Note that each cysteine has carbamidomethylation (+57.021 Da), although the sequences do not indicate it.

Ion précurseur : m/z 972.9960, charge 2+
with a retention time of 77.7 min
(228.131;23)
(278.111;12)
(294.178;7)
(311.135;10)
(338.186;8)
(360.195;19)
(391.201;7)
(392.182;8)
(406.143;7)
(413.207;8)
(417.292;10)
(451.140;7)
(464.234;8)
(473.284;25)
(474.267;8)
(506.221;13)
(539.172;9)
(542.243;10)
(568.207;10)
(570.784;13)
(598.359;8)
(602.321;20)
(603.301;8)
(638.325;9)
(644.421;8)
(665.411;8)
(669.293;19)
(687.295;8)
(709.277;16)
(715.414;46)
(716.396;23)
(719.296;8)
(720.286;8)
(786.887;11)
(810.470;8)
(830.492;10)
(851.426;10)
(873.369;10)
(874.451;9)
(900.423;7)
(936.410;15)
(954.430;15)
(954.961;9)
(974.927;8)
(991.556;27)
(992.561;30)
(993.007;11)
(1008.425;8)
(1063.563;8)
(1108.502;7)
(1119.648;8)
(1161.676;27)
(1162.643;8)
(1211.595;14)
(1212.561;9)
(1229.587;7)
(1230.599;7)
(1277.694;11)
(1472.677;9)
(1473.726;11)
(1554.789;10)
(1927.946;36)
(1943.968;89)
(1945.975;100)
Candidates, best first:
1. LNYDYN[+0.9840]GIYLLELNAR [likely]
2. LNYDYNGIYLLELNAR picked at isotope +1 [unlikely]
Neutral mass: 1943.977 Da
Marked peaks (first sequence):
b2: 228.131
y3: 360.195
b3: 391.201
y4: 473.284
b4: 506.221
y5: 602.321
b5: 669.293
y6: 715.414
y7-H2O: 810.470
b8-H2O: 936.410
b8: 954.430
y8: 991.556
y8+i: 992.561
y10: 1161.676
b10-H2O: 1212.561
b12: 1472.677
y13: 1554.789

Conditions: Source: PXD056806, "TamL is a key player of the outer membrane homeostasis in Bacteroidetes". Sample species: Flavobacterium johnsoniae. The sample: medium: CYE medium. Proteins were proteolysed with trypsin. The instrument was timsTOF Pro.